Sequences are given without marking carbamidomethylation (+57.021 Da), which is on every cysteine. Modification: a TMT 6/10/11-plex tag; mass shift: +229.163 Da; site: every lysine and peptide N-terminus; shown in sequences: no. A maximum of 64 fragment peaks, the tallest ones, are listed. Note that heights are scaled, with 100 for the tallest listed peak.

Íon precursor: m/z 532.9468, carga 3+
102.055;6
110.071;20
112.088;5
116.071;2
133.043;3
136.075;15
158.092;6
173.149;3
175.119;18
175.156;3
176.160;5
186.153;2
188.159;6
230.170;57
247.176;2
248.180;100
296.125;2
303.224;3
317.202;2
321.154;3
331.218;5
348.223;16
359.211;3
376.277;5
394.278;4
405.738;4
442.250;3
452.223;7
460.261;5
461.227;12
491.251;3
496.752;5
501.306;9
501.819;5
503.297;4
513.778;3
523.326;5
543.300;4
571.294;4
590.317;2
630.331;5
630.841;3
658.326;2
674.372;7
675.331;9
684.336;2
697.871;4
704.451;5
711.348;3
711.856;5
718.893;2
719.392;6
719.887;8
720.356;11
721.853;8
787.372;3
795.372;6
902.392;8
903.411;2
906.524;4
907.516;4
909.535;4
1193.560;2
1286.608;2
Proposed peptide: Q(-nh3)TESEDKYR (moderate, 70%)
Neutral mass: 1595.819 Da
What each peak is: 175.119 -> y1; 348.223 -> y3++; 405.738 -> y4++; 513.778 -> y6++; 442.250 -> b2; 571.294 -> b3; 658.326 -> b4; 787.372 -> b5; 902.392 -> b6; 630.331 -> b7++; 711.856 -> b8++; 158.092 -> y1-NH3; 321.154 -> y2-NH3; 543.300 -> a3; 102.055 -> imm. E; 112.088 -> imm. R-NH3; 136.075 -> imm. Y; 230.170 -> cleaved tag

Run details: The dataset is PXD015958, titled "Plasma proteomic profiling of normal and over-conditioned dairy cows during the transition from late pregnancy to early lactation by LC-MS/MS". Sampled organism(s): Bos taurus. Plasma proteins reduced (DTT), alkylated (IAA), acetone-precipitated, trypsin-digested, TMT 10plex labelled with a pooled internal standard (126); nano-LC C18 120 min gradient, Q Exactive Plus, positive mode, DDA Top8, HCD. Sample conditions: strain: Holstein; material: blood plasma. Proteolysis: trypsin. Mass spectrometer used: Q Exactive Plus.